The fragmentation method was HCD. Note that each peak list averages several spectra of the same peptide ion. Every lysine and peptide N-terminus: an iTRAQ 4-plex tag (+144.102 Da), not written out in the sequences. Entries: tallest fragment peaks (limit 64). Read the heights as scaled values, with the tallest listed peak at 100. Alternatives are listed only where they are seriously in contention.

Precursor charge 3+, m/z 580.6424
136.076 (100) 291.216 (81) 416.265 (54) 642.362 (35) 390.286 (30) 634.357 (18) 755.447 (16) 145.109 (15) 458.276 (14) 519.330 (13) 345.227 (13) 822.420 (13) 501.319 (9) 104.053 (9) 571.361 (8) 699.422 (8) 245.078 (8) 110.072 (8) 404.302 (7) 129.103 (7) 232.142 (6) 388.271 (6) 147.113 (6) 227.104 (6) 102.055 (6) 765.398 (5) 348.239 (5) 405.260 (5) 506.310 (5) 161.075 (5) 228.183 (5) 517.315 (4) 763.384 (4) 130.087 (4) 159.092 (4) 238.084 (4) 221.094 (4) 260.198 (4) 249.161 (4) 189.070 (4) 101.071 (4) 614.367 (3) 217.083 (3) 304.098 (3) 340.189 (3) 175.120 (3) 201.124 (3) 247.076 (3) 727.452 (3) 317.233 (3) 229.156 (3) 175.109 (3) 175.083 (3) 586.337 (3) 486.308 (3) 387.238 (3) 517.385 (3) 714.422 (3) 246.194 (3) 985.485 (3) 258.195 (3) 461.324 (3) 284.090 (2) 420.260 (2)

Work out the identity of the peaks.
immonium Y 136.076
y1 291.216
b3 416.265
b5 642.362
y2 390.286
y4 634.357
b6 755.447
whole tag 145.109
y3 519.330
b2 345.227
y6 822.420
y3-H2O 501.319
immonium M 104.053
int. DE 245.078
b1 232.142
a3 388.271
int. PE 227.104
immonium E 102.055
y5 765.398
int. GM-CO 161.075
int. YG 221.094
int. GM 189.070
a5 614.367
int. DE-CO 217.083
int. GMD 304.098
int. PEL 340.189
int. MD 247.076
a6 727.452
a2 317.233
y7 985.485

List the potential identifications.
{"SIAPELYGMDEVK": "99%"}